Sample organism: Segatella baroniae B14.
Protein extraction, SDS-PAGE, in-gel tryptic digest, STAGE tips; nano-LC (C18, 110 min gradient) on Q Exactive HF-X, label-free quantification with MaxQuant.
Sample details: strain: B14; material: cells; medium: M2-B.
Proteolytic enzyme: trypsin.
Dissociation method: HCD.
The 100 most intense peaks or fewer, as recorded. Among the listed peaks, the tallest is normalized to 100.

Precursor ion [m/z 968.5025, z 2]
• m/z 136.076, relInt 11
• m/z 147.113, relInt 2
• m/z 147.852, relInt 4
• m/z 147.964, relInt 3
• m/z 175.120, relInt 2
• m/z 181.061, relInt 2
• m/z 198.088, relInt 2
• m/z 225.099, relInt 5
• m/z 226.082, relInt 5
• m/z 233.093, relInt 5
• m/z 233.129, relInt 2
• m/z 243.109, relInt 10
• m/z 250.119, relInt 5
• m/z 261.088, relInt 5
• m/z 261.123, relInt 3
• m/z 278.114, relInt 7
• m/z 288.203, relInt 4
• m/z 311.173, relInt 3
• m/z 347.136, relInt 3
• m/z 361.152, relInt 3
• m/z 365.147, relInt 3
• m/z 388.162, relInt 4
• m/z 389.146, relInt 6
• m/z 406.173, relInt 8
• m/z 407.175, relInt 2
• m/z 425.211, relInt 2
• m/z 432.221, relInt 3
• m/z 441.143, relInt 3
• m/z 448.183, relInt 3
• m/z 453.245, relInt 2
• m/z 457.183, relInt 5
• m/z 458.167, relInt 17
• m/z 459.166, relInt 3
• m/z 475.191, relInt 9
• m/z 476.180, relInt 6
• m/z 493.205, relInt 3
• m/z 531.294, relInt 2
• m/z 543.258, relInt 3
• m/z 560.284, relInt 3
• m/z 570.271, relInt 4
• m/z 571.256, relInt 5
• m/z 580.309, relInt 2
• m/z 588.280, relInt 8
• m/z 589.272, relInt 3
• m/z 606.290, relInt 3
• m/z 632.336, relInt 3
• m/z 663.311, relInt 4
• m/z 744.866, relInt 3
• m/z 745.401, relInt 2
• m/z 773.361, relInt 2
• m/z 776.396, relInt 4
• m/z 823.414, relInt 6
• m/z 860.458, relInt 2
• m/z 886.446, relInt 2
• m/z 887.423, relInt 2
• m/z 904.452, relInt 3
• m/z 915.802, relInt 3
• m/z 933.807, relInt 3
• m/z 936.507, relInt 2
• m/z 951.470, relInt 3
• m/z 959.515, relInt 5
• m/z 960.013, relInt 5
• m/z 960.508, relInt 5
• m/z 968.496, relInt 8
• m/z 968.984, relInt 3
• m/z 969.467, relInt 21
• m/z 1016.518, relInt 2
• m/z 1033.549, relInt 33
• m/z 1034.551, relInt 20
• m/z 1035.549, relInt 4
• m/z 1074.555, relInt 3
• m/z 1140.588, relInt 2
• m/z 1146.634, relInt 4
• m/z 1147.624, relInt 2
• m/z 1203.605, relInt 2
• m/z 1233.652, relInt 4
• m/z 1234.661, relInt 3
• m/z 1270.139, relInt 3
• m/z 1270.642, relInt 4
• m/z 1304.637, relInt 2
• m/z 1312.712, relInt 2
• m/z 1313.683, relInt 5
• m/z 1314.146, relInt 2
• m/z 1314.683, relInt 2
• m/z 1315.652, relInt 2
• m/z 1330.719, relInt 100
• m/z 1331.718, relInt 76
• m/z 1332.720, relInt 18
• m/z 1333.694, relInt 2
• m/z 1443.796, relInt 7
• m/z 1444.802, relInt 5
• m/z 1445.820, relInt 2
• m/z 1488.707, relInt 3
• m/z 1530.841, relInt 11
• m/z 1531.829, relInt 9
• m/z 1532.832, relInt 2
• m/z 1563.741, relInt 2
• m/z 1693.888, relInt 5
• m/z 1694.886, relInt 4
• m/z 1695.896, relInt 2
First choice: QNYSLPSLPIGWYEIR
Confidence: secure
Alternatives: none
PTMs: none; Formula: C91H134N22O25; Theoretical neutral mass: 1934.9890 Da; Share of listed intensity explained: 66%; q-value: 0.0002; Protein: Alpha-2-macroglobulin family N-region (PBR_0909, D8DVA9); Residues: 329-344; Stretches of unproven order: Q1-N2, P9-I10, G11-W12, Y13-E14
Assigned peaks:
y11	1330.719
y11 isotope	1331.718
y8	1033.549
y8 isotope	1034.551
y11 2nd isotope	1332.720
imm Y	136.076
y13	1530.841
b2	243.109
b4-H2O	475.191
b3	406.173
b5-H2O	588.280
NY internal	278.114
y12	1443.796
y6	823.414
b3-NH3	389.146
b4-NH3	476.180
y12 isotope	1444.802
b2-NH3	226.082
NY-CO internal	250.119
y14	1693.888
b2-H2O	225.099
y11-NH3	1313.683
y10	1233.652
y2	288.203
y14 isotope	1694.886
b3-H2O	388.162
y8 2nd isotope	1035.549
y9	1146.634
b4	493.205
NYS-H2O internal	347.136
b5	606.290
NYS internal	365.147
y10 isotope	1234.661
y14 2nd isotope	1695.896
y4	580.309
y11-NH3 isotope	1314.683
y1	175.120
GWY internal	407.175
y8-NH3	1016.518
y11-H2O	1312.712